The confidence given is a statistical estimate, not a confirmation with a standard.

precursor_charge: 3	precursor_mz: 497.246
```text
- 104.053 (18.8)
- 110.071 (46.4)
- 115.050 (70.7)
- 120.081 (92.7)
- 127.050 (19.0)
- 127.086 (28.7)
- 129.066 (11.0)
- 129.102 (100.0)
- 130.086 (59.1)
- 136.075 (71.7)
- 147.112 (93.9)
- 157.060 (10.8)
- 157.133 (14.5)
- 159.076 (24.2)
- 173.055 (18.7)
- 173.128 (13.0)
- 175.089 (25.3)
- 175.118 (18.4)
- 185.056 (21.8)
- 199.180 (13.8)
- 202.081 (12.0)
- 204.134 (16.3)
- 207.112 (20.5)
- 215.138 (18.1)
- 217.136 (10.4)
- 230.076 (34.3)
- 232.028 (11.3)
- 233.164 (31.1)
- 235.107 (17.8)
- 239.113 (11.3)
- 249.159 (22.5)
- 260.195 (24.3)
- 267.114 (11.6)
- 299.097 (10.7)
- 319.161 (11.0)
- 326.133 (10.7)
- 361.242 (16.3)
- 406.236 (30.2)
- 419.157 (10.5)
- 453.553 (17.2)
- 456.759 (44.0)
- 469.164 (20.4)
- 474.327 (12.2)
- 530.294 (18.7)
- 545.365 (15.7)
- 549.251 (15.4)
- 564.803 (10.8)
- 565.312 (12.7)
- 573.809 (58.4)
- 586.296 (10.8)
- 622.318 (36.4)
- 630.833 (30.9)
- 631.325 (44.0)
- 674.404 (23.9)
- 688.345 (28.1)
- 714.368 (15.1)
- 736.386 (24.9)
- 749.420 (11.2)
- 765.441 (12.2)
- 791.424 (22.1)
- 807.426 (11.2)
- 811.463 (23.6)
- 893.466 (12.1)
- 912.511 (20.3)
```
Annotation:
- imm H, 110.071
- b2, 115.050
- imm F, 120.081
- y1-H2O, 129.102
- y1-NH3, 130.086
- y1, 147.112
- internal-GN[Deamidated], 173.055
- a3, 202.081
- internal-SF-CO, 207.112
- internal-LT, 215.138
- b3, 230.076
- internal-SF, 235.107
- internal-TH, 239.113
- y2, 260.195
- y3, 361.242
- y7²⁺, 406.236
- y8²⁺, 456.759
- y4, 474.327
- y9²⁺, 530.294
- y5, 545.365
- y10-H2O²⁺, 564.803
- y10²⁺, 573.809
- y11-NH3²⁺, 622.318
- y11²⁺, 630.833
- y6, 674.404
- y12²⁺, 688.345
- y7, 811.463
- y8, 912.511
Sequences that fit:
#1 GGN[Deamidated]NSFTHEALTLK, leaning, 80%
#2 GGNN[Deamidated]SFTHEALTLK, doubtful, 20%
Same sequence; the site is what is uncertain.
Protein match: Signal recognition particle receptor subunit alpha (SRPRA, P08240) | Location: 42-55

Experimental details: Taxonomy: Homo sapiens. Conditions of this sample: strain: K562; treatment: none (nuclear proteome); extract: nuclear extract, FASP digest; method: label-free, SAX fractionation; fraction: SAX pH 8. For digestion, trypsin was used. Fragmentation technique: HCD.